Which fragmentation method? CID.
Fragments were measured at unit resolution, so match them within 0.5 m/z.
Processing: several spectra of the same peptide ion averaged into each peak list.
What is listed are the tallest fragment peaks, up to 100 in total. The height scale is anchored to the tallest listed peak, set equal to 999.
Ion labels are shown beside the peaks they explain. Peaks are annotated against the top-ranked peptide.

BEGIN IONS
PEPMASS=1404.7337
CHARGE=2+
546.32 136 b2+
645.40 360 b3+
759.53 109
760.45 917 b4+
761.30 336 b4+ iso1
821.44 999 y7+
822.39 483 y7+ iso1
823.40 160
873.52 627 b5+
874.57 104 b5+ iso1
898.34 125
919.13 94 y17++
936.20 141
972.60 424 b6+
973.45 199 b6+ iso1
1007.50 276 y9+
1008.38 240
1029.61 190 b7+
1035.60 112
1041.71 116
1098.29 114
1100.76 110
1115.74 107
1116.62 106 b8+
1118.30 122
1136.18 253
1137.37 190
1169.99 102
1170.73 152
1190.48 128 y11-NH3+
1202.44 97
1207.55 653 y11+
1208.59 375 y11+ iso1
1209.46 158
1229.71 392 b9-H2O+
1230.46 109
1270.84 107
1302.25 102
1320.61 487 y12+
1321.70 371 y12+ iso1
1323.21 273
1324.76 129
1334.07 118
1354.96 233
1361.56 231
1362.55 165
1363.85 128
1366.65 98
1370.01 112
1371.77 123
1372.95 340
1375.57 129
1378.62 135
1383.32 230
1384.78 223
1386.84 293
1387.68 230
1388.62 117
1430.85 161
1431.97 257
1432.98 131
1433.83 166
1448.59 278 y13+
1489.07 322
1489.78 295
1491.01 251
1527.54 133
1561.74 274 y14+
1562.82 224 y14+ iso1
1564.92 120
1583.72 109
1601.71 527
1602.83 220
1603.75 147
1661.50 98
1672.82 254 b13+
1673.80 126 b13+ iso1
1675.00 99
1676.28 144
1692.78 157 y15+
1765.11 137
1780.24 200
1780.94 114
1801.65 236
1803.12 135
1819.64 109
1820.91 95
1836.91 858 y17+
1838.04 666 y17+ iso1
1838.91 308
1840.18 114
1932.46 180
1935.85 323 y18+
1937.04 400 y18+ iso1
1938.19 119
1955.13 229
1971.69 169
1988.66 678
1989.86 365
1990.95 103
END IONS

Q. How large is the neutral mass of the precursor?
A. The value is 2807.453 Da, the product of (m/z − 1.00728) and 2.

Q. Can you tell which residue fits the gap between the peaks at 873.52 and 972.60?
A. A difference of 99.08 is observed; it matches valine (V), residue mass 99.07.

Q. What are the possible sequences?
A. (itraq8)-QLVDIVGSMLQIAEADSLEESTR 0.99

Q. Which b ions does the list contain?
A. b2, b3, b4, b5, b6, b7, b8 and b13.